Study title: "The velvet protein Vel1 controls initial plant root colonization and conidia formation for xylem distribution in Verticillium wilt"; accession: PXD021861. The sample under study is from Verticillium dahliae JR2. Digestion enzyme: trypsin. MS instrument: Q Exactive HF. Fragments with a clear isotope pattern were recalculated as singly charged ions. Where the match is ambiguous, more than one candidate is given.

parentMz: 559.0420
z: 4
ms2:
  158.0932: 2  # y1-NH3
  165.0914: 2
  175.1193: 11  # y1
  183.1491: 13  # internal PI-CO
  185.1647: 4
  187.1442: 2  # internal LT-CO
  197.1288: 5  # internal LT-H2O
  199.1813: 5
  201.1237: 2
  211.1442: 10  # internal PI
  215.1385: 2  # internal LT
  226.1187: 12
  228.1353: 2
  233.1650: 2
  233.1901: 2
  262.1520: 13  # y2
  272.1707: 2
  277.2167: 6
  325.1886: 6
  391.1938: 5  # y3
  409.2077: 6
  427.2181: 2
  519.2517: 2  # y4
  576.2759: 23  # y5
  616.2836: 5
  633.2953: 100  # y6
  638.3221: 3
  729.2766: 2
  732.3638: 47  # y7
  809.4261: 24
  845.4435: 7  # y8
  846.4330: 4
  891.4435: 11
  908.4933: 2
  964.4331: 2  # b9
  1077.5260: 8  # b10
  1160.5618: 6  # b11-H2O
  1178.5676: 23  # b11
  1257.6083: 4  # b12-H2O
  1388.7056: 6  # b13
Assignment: GGSKDKDEFLTPIIVGGQESR
Est. probability: 99%
Modified residues: none | Chemical formula: C96H157N27O34 | Calculated mass: 2232.1386 Da | Bond coverage: 11 of 20 | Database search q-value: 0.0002 | Protein's organism: Verticillium dahliae | Precursor neutral mass: 2232.139 Da | Residues the ladder does not order: G1-F9, P12-I13